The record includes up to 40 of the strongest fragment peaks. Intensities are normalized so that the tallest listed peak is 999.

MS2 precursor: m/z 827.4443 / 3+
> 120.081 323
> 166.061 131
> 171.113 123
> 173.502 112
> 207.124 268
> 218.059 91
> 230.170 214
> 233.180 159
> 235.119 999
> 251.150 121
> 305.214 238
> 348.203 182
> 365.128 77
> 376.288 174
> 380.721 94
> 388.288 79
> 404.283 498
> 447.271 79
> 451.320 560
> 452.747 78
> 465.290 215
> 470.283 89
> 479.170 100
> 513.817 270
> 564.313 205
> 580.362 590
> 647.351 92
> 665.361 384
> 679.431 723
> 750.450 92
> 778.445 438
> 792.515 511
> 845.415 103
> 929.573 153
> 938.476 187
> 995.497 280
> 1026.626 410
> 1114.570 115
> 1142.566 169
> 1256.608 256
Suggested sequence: (+304.21)-VC(+57.02)TLC(+57.02)GFNPTPHLVEK(+304.21), 99%
Formula: C98[13C]14H180N24[15N]4O30S2
Precursor error: -4.1 ppm
Bond coverage: 14 of 15
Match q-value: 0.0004
From protein: Protein bassoon (Bsn, O88778)
Neutral mass: 2479.311 Da
Ion assignments:
> 120.081 323 = imm. F
> 166.061 131 = ?
> 171.113 123 = ?
> 173.502 112 = ?
> 207.124 268 = internal PH-CO
> 218.059 91 = internal C(+57.02)G
> 230.170 214 = ?
> 233.180 159 = ?
> 235.119 999 = internal PH
> 251.150 121 = internal HL
> 305.214 238 = cleaved tag
> 348.203 182 = internal PHL
> 365.128 77 = internal C(+57.02)GF
> 376.288 174 = a1+
> 380.721 94 = ?
> 388.288 79 = ?
> 404.283 498 = b1+
> 447.271 79 = internal PHLV
> 451.320 560 = y1+
> 452.747 78 = ?
> 465.290 215 = y5++
> 470.283 89 = ?
> 479.170 100 = internal C(+57.02)GFN
> 513.817 270 = y6++
> 564.313 205 = b2+
> 580.362 590 = y2+
> 647.351 92 = b3-H2O+
> 665.361 384 = b3+
> 679.431 723 = y3+
> 750.450 92 = a4+
> 778.445 438 = b4+
> 792.515 511 = y4+
> 845.415 103 = ?
> 929.573 153 = y5+
> 938.476 187 = b5+
> 995.497 280 = b6+
> 1026.626 410 = y6+
> 1114.570 115 = a7+
> 1142.566 169 = b7+
> 1256.608 256 = b8+

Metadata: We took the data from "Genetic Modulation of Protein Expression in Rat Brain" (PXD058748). Taxonomy: Rattus norvegicus. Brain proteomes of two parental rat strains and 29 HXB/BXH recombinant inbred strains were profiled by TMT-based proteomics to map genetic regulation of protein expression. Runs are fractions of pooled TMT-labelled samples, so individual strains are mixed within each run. Enzymatic digestion was performed using trypsin. MS2 spectra: HCD, acquired on Orbitrap Fusion.